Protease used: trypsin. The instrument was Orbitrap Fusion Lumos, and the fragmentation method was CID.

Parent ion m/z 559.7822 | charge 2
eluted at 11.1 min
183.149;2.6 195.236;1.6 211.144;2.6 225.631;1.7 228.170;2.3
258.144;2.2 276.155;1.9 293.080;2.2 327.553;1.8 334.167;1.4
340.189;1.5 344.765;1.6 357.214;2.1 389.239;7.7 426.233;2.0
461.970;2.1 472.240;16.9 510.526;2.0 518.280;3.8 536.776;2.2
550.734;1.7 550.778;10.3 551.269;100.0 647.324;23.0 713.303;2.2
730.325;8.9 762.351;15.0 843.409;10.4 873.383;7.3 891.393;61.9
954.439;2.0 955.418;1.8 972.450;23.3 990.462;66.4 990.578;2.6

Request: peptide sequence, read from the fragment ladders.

Precursor m/z 559.7822, charge 2+, neutral mass 1117.550 Da.

y ladder as read from the C-terminus, with water plus a proton (19.018) as the base:
y2 276.155: +257.137 = perhaps E + K, or R + T (order unknown)
y3 389.239: +113.084 = L/I
y4 518.280: +129.041 = E
y5 647.324: +129.044 = E
y6 762.351: +115.027 = D
y7 891.393: +129.042 = E
y8 990.462: +99.069 = V
Gap between the last y ion and the whole peptide (MH+): 128.10 = K

b series (read from the N-terminus; start 1.007, a proton):
b2 228.170: +227.163 = perhaps K + V (order unknown)
b3 357.214: +129.044 = E
b4 472.240: +115.026 = D
b6 730.325: +258.085 = perhaps E + E
b7 843.409: +113.084 = L/I
b8 972.450: +129.041 = E
Difference between MH+ less water and the last b ion: 128.10 = K

The peptide KVEDEELEK is the match, with a theoretical mass of 1117.550 Da. Telling L from I takes more than these masses.

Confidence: 99%
Annotated peaks:
  211.144 b2-NH3
  228.170 b2
  258.144 y2-H2O
  276.155 y2
  340.189 b3-NH3
  357.214 b3
  389.239 y3
  472.240 b4
  518.280 y4
  550.778 prec-H2O 2+
  551.269 prec-NH3 2+
  647.324 y5
  713.303 b6-NH3
  730.325 b6
  762.351 y6
  843.409 b7
  873.383 y7-H2O
  891.393 y7
  954.439 b8-H2O
  955.418 b8-NH3
  972.450 b8
  990.462 y8